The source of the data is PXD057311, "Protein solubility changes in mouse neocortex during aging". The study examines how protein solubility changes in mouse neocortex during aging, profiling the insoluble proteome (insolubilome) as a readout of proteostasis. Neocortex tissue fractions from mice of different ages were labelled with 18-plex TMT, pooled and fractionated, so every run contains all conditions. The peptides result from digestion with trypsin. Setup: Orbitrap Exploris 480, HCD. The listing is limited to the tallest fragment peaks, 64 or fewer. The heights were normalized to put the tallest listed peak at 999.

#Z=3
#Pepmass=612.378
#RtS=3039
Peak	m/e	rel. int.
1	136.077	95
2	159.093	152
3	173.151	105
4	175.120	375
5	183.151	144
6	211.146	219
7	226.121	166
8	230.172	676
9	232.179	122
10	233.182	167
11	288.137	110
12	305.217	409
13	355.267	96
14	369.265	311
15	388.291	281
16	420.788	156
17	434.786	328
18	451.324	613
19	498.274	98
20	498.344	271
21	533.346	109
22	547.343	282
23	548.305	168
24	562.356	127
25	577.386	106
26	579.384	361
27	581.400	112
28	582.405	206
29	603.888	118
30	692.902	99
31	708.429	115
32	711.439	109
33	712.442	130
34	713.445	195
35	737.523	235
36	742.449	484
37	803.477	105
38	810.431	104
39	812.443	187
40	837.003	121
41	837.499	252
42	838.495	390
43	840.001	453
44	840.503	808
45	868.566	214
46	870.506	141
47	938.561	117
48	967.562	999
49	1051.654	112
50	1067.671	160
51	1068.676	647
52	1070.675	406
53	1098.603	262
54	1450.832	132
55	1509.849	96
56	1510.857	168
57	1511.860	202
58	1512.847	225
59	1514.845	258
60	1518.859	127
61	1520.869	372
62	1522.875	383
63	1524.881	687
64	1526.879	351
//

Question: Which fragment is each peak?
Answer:
mz,ion
451.32,y1
579.38,y2
742.45,y3
870.51,y4
967.56,y5
1098.60,y6
737.52,b1
369.27,b1++
868.57,b2
434.79,b2++
547.34,b4++
692.90,b6++
562.36,y2-NH3
136.08,Imm-Y
305.22,cleaved tag

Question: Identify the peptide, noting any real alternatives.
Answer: [TMTpro]-K[TMTpro]MPQYQK[TMTpro]
Est. probability: 0.99

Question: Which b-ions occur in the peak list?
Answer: b1, b2, b4 and b6.

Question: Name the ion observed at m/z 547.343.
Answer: Peak at m/z 547.343, assigned b4++: the first 4 residues (KMPQ), charge 2+.

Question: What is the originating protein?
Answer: Syntaxin-binding protein 1 (Stxbp1, O08599), residues 333 to 339; number of other genes with the same peptide: 1.

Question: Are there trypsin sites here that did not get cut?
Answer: The number of missed sites is 1: after K1.